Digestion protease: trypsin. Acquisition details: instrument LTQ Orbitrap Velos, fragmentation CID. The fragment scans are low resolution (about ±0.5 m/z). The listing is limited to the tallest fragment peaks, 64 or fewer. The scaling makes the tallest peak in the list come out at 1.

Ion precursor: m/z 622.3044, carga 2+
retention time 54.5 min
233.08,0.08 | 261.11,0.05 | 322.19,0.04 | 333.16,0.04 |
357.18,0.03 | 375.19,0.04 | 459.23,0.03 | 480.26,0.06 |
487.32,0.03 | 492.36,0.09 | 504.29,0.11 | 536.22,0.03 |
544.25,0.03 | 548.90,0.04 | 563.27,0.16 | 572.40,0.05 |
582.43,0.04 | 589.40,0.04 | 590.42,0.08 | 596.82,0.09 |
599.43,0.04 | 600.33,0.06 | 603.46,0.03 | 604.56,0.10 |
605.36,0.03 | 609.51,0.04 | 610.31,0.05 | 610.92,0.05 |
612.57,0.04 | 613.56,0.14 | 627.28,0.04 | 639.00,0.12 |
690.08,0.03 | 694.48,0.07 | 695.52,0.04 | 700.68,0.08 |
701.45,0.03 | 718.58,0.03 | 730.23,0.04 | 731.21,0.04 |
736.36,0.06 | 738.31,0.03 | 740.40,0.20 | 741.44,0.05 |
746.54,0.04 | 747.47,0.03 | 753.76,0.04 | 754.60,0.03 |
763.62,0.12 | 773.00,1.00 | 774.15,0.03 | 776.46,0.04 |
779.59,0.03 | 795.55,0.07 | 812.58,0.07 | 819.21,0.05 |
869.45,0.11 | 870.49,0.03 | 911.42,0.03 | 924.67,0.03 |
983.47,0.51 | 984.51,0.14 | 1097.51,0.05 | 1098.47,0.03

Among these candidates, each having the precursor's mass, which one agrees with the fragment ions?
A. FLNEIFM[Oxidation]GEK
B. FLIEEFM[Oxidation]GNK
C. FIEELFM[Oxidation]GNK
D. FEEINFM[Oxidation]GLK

A, which is FLNEIFM[Oxidation]GEK. Ion matches (b and y): 13 for A, 9 for B, 7 for C and 4 for D.

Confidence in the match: 99%
Peak annotations: {"y8": 983.47, "y6": 740.40, "precursor-H2O^2+": 613.56, "y8 isotope": 984.51, "y7": 869.45, "b4": 504.29, "y8^2+": 492.36, "a2": 233.08, "b5-NH3": 600.33, "y4": 480.26, "y5-NH3": 610.31, "b2": 261.11, "b9": 1097.51, "y6 isotope": 741.44, "y3": 333.16, "y5": 627.28, "a5": 589.40, "b3": 375.19, "b5-H2O": 599.43, "b3-H2O": 357.18, "b7": 911.42, "b9 isotope": 1098.47, "b4-NH3": 487.32, "y7 isotope": 870.49}